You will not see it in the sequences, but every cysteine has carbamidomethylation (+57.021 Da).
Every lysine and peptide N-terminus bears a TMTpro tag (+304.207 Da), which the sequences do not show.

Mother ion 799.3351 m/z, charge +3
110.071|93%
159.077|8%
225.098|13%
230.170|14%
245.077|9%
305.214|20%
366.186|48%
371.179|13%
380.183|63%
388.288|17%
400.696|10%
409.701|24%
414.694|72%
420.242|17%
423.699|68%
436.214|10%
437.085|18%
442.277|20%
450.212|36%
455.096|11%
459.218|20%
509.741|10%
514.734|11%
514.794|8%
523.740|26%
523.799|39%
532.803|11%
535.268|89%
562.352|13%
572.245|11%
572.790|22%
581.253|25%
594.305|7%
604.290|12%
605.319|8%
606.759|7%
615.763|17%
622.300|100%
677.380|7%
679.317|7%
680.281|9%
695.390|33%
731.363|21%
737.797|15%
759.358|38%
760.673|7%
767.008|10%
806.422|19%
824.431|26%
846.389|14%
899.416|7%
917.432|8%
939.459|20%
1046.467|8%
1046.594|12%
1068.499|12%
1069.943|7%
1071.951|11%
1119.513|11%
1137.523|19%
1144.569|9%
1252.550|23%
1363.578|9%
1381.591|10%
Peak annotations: 695.390 y3 +KED | 824.431 y4 +E | 939.459 y5 +D | 1068.499 y6 +E | 420.242 b1 +D | 535.268 b2 +D | 622.300 b3 +S | 759.358 b4 +H | 380.183 b4^2 | 846.389 b5 +S | 423.699 b5^2 | 917.432 b6 +A | 459.218 b6^2 | 1046.467 b7 +E | 523.740 b7^2 | 581.253 b8^2 +D | 245.077 y2-H2O | 677.380 y3-H2O | 806.422 y4-H2O | 1137.523 y7-H3PO4 | 1252.550 y8-H3PO4 | 1381.591 y9-H3PO4 | 604.290 b3-H2O | 371.179 b4-H2O^2 | 414.694 b5-H2O^2 | 899.416 b6-H2O | 450.212 b6-H2O^2 | 514.734 b7-H2O^2 | 572.245 b8-H2O^2 | 615.763 b9-H3PO4^2 | 680.281 b10-H3PO4^2 | 737.797 b11-H3PO4^2 | 594.305 a3 | 731.363 a4 | 159.077 int(SA) | 225.098 int(SH) | 562.352 int(EK) | 110.071 immonium H | 305.214 cleaved tag
First choice: DDSHSAEDS[Phospho]EDEKED
Confidence: 0.99
Next best: nothing close
Elemental formula: C80[13C]14H145N20[15N]4O46P | Precursor mass error: +0.1 ppm | Cleavages seen: 12 of 14 | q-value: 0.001 | Protein: Nuclear ubiquitous casein and cyclin-dependent kinase substrate 1 (NUCKS1, Q9H1E3) | Protein positions: 71-85 | Measured neutral mass: 2394.983 Da

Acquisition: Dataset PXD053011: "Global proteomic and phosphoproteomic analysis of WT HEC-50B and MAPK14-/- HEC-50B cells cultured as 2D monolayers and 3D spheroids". The sample is from Homo sapiens. The study asks how 3D spheroid culture, which mimics malignant peritoneal effusion, changes the proteome and phosphoproteome of high grade endometrial carcinoma cells, and whether the kinase MAPK14 (p38a) is needed for these changes. Wild type and MAPK14 knockout HEC-50B cells were grown as 2D monolayers or 3D spheroids for 12 days in biological triplicate, then TMTpro 16plex labelled and pooled. These runs are the phosphopeptide-enriched fractions of the pooled plex. CSK lysis, reduction/alkylation, LysC/trypsin digestion, TMTpro 16plex labelling, pooling, high pH reversed-phase fractionation, Fe-NTA phosphopeptide enrichment; nanoLC on Aurora C18, 100 min gradient, Orbitrap Exploris 480 turboTMTpro, HCD. Recorded for this sample: strain: HEC-50B; material: cells; time: 12 days culture; extract: phosphopeptides (Fe-NTA enrichment); mixed conditions: wild type and MAPK14 knockout, 2D monolayer and 3D spheroid; fraction: 1. Proteins were cut into peptides with trypsin. Instrument = Orbitrap Exploris 480; fragmentation = HCD.